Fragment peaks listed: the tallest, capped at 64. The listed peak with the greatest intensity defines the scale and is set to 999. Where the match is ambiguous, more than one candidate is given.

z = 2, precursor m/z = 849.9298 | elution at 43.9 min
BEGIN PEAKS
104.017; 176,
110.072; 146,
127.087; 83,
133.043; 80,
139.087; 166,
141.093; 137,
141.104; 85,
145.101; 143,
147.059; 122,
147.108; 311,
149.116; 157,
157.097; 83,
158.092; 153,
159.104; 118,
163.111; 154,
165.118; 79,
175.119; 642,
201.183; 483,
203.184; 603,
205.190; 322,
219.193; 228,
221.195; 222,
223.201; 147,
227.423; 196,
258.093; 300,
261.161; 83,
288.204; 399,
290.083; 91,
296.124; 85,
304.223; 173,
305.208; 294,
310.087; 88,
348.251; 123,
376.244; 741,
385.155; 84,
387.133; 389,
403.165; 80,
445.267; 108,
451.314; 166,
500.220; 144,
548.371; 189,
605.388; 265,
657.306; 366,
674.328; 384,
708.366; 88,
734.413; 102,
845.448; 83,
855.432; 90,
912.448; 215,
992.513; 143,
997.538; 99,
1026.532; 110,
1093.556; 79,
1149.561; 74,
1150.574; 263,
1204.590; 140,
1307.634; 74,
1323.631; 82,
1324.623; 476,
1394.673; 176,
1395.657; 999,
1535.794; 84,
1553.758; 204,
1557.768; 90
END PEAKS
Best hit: (+304.21)-AC(+71.04)GTFGIPC(+57.02)ELR
Probability: 90%
Modifications: an iTRAQ 8-plex tag on the N-terminus, propionamide on C2 and carbamidomethylation on C9
Formula: C66[13C]7H119N20[15N]O21S2
Theoretical neutral mass: 1697.8536 Da
Precursor mass error: -5.0 ppm
Explained intensity: 31%
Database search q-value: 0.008
Neutral mass: 1697.845 Da
Explained peaks:
- y(1) +R, 175.119
- y(2) +L, 288.204
- y(5) +PC(+57.02)E, 674.328
- y(10), 1149.561
- y(11) +C(+71.04), 1323.631
- b(1) +(+304.21)-A, 376.244
- b(4) +C(+71.04)GT, 708.366
- b(5) +F, 855.432
- b(6) +G, 912.448
- y(1)-NH3, 158.092
- y(5)-NH3, 657.306
- a(1), 348.251
- int C(+57.02)EL-H2O, 385.155
- int PC(+57.02)E, 387.133
- int C(+57.02)EL, 403.165
- int IPC(+57.02)E, 500.220
- Imm-C(cam), 133.043

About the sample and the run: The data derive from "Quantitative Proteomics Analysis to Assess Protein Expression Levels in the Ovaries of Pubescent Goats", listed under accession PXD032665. Sample origin: Capra hircus. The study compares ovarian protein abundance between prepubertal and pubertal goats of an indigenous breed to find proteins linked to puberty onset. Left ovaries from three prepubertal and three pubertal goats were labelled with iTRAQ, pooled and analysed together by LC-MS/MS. Sample details: strain: Anhui white goat; material: ovary; itraq mix: prepubertal and pubertal ovaries. The proteins had been digested by trypsin. MS/MS acquired on Q Exactive HF.